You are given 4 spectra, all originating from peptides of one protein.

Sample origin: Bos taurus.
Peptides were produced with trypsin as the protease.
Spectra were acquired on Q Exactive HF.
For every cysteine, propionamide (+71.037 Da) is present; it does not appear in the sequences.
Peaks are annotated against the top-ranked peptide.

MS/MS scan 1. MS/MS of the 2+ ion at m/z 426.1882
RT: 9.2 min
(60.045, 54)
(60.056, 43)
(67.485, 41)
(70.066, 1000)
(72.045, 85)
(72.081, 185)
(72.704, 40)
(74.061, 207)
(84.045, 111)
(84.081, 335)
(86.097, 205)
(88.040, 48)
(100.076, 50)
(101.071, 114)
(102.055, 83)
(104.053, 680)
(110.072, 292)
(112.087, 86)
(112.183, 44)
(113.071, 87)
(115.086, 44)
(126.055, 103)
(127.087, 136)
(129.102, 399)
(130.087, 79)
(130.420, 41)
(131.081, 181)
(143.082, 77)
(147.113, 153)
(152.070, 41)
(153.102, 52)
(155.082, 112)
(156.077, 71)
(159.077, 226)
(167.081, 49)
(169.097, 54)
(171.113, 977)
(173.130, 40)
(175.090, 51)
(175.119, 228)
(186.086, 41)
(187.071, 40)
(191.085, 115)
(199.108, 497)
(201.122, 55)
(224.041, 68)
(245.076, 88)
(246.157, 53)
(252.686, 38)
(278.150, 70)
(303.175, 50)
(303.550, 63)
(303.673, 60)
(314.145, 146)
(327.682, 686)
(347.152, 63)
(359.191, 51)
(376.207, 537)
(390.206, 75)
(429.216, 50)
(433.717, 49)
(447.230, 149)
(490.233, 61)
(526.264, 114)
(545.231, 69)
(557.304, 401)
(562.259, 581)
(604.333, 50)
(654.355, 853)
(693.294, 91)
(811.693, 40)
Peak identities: imm. S = 60.05; imm. Q-NH3 = 84.05; imm. D = 88.04; imm. Q = 101.07; imm. M = 104.05; imm. R-NH3 = 112.09; a2 = 131.08; b2 = 159.08; y1 = 175.12; y2 = 303.18; y6++ = 347.15; y3 = 390.21; y4-H2O = 429.22; y4 = 447.23; y5-NH3 = 545.23; y5 = 562.26; y6 = 693.29
Peptide call: ASMDGSQR
Confidence: 0.99

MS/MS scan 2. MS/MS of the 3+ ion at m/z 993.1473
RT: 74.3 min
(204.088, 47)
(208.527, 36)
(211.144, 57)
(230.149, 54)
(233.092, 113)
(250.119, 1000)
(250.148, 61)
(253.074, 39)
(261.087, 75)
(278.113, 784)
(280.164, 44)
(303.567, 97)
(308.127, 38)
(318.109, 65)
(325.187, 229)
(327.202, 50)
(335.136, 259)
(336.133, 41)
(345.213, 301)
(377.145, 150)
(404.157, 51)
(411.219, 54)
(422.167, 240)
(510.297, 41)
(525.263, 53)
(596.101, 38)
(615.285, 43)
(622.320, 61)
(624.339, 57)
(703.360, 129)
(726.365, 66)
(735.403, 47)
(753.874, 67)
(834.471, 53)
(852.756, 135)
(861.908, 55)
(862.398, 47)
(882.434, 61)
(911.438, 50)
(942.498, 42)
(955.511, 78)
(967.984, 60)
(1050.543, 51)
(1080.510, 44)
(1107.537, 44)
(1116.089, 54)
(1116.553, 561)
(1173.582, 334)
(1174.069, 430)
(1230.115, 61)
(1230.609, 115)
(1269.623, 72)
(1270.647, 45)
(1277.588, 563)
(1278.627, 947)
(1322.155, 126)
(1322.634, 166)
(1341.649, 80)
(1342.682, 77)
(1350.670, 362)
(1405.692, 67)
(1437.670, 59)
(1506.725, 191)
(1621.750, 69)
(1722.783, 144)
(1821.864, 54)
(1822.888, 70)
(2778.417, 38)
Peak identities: internal PI = 211.14; y2-H2O = 230.15; a2 = 250.12; b2-NH3 = 261.09; b2 = 278.11; b3-NH3 = 318.11; internal PIN = 325.19; y3-H2O = 327.20; b3 = 335.14; y3 = 345.21; b4-H2O = 404.16; b4 = 422.17; b6-NH3 = 615.29; internal PINPAE = 622.32; y6 = 703.36; y14++ = 753.87; y16++ = 861.91; y17++ = 911.44; y18++ = 967.98; b21++ = 1080.51; y21-H2O++ = 1107.54; y21++ = 1116.55; y22++ = 1173.58; y23++ = 1230.12; y23++ iso1 = 1230.61; y24-H2O++ = 1269.62; y12 = 1277.59; y24++ = 1278.63; y25++ = 1322.16; y26-H2O++ = 1341.65; y26++ = 1350.67; y13 = 1405.69; y14 = 1506.73; y15 = 1621.75; y16 = 1722.78; y17 = 1821.86
Peptide call: NYGSPINPAELVTDTKPTSSSDETQPTK
Confidence: 0.99

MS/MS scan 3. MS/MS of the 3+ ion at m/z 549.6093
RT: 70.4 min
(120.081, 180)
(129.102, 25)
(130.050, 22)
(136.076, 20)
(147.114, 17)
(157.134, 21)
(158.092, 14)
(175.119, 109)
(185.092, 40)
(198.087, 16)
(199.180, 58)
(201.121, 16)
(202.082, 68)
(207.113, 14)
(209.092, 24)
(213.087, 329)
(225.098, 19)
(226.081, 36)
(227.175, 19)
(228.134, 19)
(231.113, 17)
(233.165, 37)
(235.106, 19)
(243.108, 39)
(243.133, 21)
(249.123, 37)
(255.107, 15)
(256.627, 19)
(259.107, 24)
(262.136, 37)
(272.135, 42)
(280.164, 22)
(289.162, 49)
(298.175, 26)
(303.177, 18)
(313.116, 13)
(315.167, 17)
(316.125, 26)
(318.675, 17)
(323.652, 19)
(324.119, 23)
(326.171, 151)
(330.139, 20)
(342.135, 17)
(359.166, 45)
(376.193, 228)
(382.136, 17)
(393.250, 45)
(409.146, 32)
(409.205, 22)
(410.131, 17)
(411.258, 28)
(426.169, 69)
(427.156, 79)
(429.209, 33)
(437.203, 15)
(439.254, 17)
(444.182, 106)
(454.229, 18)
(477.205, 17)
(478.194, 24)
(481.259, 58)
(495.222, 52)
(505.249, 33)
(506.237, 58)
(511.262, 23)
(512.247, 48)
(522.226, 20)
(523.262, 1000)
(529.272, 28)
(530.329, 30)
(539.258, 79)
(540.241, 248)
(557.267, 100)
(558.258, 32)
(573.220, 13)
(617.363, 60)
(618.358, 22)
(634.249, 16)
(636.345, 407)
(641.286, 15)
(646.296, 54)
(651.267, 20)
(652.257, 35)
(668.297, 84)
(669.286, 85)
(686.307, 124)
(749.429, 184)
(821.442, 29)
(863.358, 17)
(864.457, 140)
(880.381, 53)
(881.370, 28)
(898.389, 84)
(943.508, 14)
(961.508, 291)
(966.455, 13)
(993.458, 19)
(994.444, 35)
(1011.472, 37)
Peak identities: imm. F = 120.08; y1-NH3 = 158.09; y1 = 175.12; internal PD-CO = 185.09; internal LI-CO = 199.18; internal NS = 202.08; internal FS-CO = 207.11; internal PD = 213.09; b2-H2O = 225.10; b2-NH3 = 226.08; internal LI = 227.18; internal NI = 228.13; internal FS = 235.11; b2 = 243.11; internal IE = 243.13; y4++ = 262.14; y2-NH3 = 272.14; y2 = 289.16; b3-NH3 = 313.12; internal SNI = 315.17; internal NSN = 316.13; y5++ = 318.68; internal PDL = 326.17; b3 = 330.14; y3-NH3 = 359.17; y3 = 376.19; b4-H2O = 426.17; b4-NH3 = 427.16; internal NSNI = 429.21; internal PDLI = 439.25; b4 = 444.18; internal NIEP = 454.23; y8++ = 481.26; y4-H2O = 505.25; y4-NH3 = 506.24; y4 = 523.26; a5 = 529.27; b5-H2O = 539.26; b5-NH3 = 540.24; b5 = 557.27; y5 = 636.35; b6-H2O = 668.30; b6-NH3 = 669.29; b6 = 686.31; y6 = 749.43; y7 = 864.46; b8-H2O = 880.38; b8-NH3 = 881.37; b8 = 898.39; y8 = 961.51; b9-H2O = 993.46; b9-NH3 = 994.44; b9 = 1011.47
Peptide call: QNSNIEPDLIFSNR
Confidence: 0.99

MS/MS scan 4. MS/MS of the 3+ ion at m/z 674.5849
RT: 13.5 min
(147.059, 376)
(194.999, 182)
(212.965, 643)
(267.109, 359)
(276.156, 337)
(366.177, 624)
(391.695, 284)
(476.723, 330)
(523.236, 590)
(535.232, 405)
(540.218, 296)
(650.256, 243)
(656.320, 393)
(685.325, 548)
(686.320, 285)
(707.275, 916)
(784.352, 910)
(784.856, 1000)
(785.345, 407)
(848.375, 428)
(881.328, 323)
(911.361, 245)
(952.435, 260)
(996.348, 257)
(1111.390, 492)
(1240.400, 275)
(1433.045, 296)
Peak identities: b2 = 267.11; y2 = 276.16; b3 = 366.18; y5 = 535.23; b4 = 540.22; y6 = 650.26; y7 = 707.28; y8 = 881.33; b7 = 911.36; y9 = 996.35; y10 = 1111.39; y11 = 1240.40
Peptide call: HEVCNQEDDCGDGSDEK
Confidence: 0.99

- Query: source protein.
  Low-density lipoprotein receptor-related protein 2 (LRP2, F1N6H1).